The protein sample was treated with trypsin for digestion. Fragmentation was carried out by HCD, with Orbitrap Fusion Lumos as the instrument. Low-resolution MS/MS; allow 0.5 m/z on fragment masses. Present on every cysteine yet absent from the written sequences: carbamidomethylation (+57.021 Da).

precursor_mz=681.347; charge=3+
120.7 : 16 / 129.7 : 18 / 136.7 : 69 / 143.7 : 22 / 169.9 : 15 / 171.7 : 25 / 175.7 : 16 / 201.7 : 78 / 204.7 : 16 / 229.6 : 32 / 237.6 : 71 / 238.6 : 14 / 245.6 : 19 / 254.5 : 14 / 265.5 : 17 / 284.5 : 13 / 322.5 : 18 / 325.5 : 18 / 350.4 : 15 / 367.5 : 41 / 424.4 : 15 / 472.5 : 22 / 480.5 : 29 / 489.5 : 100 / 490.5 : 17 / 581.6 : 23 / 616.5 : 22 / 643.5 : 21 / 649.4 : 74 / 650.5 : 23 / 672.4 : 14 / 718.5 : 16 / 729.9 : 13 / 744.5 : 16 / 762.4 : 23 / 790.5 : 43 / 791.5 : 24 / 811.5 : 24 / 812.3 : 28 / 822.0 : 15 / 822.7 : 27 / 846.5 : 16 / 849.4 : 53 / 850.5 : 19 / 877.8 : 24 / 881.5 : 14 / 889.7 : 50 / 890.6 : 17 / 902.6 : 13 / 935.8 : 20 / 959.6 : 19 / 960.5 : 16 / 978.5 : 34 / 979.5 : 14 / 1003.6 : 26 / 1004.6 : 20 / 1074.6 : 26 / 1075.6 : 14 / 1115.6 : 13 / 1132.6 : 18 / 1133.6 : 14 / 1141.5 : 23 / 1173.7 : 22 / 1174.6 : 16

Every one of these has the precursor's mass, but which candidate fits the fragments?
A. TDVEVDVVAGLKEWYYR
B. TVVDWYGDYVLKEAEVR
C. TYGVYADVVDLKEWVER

Option C, TYGVYADVVDLKEWVER. Ion matches (b and y): 2 for A, 3 for B and 12 for C.

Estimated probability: 0.99
Assigned peaks: 889.7: y15++, 480.5: y7++, 1074.6: y8, 811.5: y13++ or b14-H2O++, 1173.7: y9, 959.6: y7, 846.5: y6, 1174.6: y9 isotope, 718.5: y5 or b13-H2O++, 1075.6: y8 isotope, 729.9: y12++